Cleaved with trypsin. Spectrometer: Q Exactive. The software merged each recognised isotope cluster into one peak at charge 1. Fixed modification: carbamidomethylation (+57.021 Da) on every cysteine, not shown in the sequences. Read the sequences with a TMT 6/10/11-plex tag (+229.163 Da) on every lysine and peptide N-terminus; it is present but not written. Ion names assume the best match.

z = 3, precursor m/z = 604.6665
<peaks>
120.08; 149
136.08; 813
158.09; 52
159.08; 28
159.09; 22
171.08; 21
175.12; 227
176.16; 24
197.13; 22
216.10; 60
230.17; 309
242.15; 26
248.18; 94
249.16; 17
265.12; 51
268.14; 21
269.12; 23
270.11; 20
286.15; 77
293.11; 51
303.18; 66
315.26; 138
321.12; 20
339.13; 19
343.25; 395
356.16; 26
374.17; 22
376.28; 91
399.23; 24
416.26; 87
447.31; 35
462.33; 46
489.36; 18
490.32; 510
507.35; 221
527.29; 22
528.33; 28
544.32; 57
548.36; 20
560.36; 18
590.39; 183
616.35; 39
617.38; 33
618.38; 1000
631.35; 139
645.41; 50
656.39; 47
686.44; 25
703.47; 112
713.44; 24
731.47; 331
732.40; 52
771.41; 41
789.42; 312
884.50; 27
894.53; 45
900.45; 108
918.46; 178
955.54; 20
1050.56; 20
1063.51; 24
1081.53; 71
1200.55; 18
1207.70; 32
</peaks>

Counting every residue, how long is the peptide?
Peptide length = 13 residues.

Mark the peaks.
Imm-F at 120.08 | Imm-Y at 136.08 | y1-NH3 at 158.09 | internal GT at 159.08 | y1 at 175.12 | internal SQ at 216.10 | cleaved tag at 230.17 | internal QI at 242.15 | internal YE-CO at 265.12 | y2-NH3 at 286.15 | internal YE at 293.11 | y2 at 303.18 | a1 at 315.26 | b1 at 343.25 | internal GTSQ at 374.17 | y3-NH3 at 399.23 | y3 at 416.26 | a2 at 462.33 | b2 at 490.32 | y4-NH3 at 527.29 | y4 at 544.32 | a3 at 590.39 | b3 at 618.38 | y5 at 631.35 | a4 at 703.47 | b4 at 731.47 | y6 at 732.40 | y7-H2O at 771.41 | y7 at 789.42 | b5 at 894.53 | y8-H2O at 900.45 | y8 at 918.46 | y9-H2O at 1063.51 | y9 at 1081.53

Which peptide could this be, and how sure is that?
{"IFQIYEGTSQIQR": "secure, 99%"}